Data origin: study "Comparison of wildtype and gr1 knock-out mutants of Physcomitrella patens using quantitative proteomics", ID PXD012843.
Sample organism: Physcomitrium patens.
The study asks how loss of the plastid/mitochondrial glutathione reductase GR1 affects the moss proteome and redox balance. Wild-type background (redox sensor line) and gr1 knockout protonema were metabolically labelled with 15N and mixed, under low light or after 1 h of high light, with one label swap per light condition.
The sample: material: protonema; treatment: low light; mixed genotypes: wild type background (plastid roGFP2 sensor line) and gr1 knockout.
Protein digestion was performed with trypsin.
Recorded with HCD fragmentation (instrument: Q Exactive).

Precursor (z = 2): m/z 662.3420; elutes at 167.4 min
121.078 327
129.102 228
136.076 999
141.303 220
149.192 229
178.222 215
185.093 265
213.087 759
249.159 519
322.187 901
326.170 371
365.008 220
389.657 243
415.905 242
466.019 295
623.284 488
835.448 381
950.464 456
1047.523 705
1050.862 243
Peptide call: IYPDIVWDFR, probability 0.50 or LYPDIVWDFR, probability 0.30 or LYPDLVWDFR, probability 0.15
Mass alone cannot separate the I and L versions.
Measured neutral mass: 1322.669 Da
Matched peaks under the best match: 136.076 is imm(Y); 185.093 is int. PD-CO; 213.087 is int. PD; 249.159 is a2; 322.187 is y2; 326.170 is int. PDI; 623.284 is y4; 835.448 is y6; 950.464 is y7; 1047.523 is y8